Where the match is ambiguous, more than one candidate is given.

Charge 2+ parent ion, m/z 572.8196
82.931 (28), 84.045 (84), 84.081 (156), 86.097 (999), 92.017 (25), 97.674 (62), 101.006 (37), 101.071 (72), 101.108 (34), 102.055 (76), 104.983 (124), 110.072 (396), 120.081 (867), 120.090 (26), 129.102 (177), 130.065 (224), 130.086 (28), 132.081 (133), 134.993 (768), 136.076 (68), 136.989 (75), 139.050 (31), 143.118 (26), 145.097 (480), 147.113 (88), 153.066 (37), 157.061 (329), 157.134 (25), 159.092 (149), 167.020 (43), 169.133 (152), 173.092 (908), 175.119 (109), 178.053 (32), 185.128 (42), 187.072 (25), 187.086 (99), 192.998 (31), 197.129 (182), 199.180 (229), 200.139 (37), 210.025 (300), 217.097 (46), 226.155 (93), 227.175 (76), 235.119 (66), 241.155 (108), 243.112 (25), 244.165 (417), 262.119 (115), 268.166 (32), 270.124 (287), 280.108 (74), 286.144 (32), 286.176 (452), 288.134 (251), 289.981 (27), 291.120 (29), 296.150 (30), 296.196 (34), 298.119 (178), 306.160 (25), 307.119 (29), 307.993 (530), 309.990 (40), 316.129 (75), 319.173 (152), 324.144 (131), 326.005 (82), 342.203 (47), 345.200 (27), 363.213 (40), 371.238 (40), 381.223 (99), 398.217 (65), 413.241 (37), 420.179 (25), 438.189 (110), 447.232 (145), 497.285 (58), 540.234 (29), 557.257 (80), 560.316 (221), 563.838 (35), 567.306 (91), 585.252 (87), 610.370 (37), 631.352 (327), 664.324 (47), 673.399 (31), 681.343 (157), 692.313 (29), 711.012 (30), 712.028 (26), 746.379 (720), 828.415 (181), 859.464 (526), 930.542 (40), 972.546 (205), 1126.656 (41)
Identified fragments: {"Imm-Q-17": 84.045, "Imm-L/I": 86.097, "Imm-Q": 101.071, "a2": 145.097, "b2": 173.092, "y1": 175.119, "b3-18": 268.166, "b3": 286.176, "y3": 319.173, "internal LLD": 342.203, "internal ALLD": 413.241, "y4": 447.232, "y5": 560.316, "y6": 631.352, "y7": 746.379, "y8": 859.464, "y9": 972.546}
Assignment: TALLDALQGSR
Estimated confidence: confident
Error: -0.1 ppm
Intensity explained: 37%
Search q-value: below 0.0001
Protein match: Translation initiation factor IF-2, putative (LtaPh_2414400, A0A640KGY4)
Protein positions: 195-205
Protein's organism: Leishmania tarentolae
Measured neutral mass: 1143.625 Da
Stretches of unproven order: T1-A2, G9-S10
Probable second peptide in the scan: EWFNWHPK, charge 2, m/z 572.27; its peaks: y1 147.113, y2 244.165, b2 316.129, y3 381.223, y4 567.306, y5 681.343, y6 828.415

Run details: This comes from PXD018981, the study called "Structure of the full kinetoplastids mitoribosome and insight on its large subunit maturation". Species listed for the study: Leishmania tarentolae and Trypanosoma cruzi cruzi. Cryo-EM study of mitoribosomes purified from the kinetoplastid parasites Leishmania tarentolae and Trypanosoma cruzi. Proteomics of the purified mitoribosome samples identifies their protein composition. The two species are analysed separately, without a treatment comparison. Proteins were subjected to digestion with trypsin. The spectra come from Q Exactive, and fragmentation was by HCD.